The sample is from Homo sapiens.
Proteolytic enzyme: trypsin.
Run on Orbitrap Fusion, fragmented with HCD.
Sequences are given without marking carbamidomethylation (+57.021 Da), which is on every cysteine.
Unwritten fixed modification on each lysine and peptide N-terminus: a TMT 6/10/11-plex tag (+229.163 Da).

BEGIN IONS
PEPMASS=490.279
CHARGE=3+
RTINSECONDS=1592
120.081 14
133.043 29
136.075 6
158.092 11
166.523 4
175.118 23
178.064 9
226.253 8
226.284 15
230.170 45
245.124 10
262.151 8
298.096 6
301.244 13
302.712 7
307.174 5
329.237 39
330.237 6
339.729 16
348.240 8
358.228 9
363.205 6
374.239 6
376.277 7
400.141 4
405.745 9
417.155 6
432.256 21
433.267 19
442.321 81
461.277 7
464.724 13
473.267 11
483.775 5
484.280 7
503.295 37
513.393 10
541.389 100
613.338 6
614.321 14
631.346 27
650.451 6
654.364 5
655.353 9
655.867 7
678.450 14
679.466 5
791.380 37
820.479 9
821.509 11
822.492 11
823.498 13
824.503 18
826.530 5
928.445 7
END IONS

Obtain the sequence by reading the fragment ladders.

Precursor m/z 490.279 at 3+ works out to 1467.815 Da neutral mass.

y ladder, starting at 19.018 for water plus a proton, read from the C-terminus:
y1 175.118: +156.100 = R
y2 262.151: +87.033 = S
y4 432.256: +170.105 = a gap, perhaps A + V, or G + L/I
y5 503.295: +71.039 = A
y6 631.346: +128.051 = Q
y7 791.380: +160.034 = C(+57.02)
y8 928.445: +137.065 = H
From the final y ion to the full peptide (MH+): 540.38 = a gap, left open

Take a proton (1.007) as the start and read the b series from the N-terminus:
b1 329.237: +328.230 = V with the terminal +229.16
b2 442.321: +113.084 = L/I
b3 541.389: +99.068 = V
b4 678.450: +137.061 = H

Putting the steps together: VLVHCQA<170.105>SR. This is not a full sequence. Mass does not tell L from I, so L stands for either.

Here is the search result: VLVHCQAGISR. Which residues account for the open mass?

GI accounts for the 170.105 gap (calc. 170.106).
Calculated mass 1467.818 Da; observed 1467.815 Da.

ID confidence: confident, 99%
Matched peaks: 133.04 imm(C(cam)), 158.09 y1-NH3, 175.12 y1, 230.17 whole tag, 245.12 y2-NH3, 262.15 y2, 298.10 internal HC, 301.24 a1, 307.17 y6-H2O^2+, 329.24 b1, 339.73 b4^2+, 417.16 internal CQAG, 432.26 y4, 442.32 b2, 464.72 y8^2+, 483.78 b6^2+, 484.28 p-H2O^3+, 503.30 y5, 513.39 a3, 541.39 b3, 613.34 y6-H2O, 614.32 y6-NH3, 631.35 y6, 650.45 a4, 678.45 b4, 791.38 y7, 820.48 b5-H2O, 928.45 y8